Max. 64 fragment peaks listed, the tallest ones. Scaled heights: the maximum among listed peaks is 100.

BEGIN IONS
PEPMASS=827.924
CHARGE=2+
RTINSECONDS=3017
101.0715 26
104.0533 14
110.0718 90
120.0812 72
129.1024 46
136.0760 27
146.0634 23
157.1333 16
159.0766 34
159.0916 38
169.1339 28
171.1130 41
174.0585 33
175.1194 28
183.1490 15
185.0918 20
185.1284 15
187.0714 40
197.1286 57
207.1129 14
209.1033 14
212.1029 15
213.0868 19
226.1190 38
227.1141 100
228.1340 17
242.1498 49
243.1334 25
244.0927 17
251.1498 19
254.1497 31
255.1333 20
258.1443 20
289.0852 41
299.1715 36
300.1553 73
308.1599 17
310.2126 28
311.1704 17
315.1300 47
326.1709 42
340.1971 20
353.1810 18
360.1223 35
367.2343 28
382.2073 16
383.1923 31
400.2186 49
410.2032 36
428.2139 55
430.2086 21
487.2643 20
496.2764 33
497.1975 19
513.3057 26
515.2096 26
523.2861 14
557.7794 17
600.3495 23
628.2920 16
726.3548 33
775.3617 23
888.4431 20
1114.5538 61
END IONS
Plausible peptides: {"GALGELPSTGGDLFIHA": "almost certain"}
Mods: none; Elemental formula: C74H115N19O24; Matched intensity: 39%; Bond coverage: 8 of 16; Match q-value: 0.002; Measured neutral mass: 1653.833 Da; Cleavage: one end was not made by the enzyme; Order not fixed by the main ion series: G1-L3, P7-D12, H16-A17
Peak annotations:
- a2, 101.0715
- imm. H, 110.0718
- imm. F, 120.0812
- y2-H2O, 209.1033
- y2, 227.1141
- b3, 242.1498
- b4, 299.1715
- int LGE, 300.1553
- y3, 340.1971
- a5, 400.2186
- b5-H2O, 410.2032
- b5, 428.2139
- y4, 487.2643
- int PSTGGD, 515.2096
- b6-H2O, 523.2861
- y11++, 557.7794
- y5, 600.3495
- y11, 1114.5538

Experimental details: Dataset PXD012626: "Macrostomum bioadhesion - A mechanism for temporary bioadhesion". Sample species: Macrostomum lignano. Experimental condition: strain: DV1. Proteins were proteolysed with trypsin. Instrument = Q Exactive; fragmentation = HCD.